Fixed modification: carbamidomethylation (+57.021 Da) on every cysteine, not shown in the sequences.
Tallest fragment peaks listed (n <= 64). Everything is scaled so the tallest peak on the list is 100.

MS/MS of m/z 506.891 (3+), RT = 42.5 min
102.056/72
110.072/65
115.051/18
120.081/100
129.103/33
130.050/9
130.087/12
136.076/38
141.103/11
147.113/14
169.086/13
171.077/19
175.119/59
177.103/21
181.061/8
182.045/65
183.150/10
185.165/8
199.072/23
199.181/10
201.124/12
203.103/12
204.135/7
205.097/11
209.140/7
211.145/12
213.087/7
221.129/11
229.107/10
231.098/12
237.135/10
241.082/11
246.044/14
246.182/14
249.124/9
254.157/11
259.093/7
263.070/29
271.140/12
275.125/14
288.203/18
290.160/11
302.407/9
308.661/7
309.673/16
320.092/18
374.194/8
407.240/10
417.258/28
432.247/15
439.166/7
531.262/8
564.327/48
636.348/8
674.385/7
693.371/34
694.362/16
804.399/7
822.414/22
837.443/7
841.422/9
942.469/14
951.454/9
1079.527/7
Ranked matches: {"DM[Oxidation]GFTEEEFK[GG]R": "near certain"}
Molecular formula: C64H95N17O24S
Matched intensity: 38%
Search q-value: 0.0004
Taxon: Homo sapiens
Precursor neutral mass: 1517.651 Da
Order not fixed by the main ion series: D1-M2, F4-T5
Identified fragments: 102.056 is Imm-E, 120.081 is Imm-F, 175.119 is y1, 199.072 is b2-CH4SO, 263.070 is b2, 320.092 is b3, 417.258 is y2, 564.327 is y3, 693.371 is y4, 804.399 is y5-H2O, 822.414 is y5, 951.454 is y6

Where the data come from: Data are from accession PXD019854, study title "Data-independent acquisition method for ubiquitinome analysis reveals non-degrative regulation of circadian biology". Sample species: Homo sapiens. The study develops a data-independent acquisition workflow for antibody-enriched diGly (ubiquitin remnant) peptides and applies it to TNF signaling and the circadian ubiquitinome in human cell lines. Sample details: strain: U2OS; material: cells; treatment: MG132 (proteasome inhibitor); dose: 10 µM; time: 4 h; medium: DMEM with 10% fetal bovine serum; extract: diGly (K-ε-GG) antibody enrichment; fraction: pool P2. The proteins were cleaved with trypsin. Instrument: Q Exactive; fragmentation: HCD.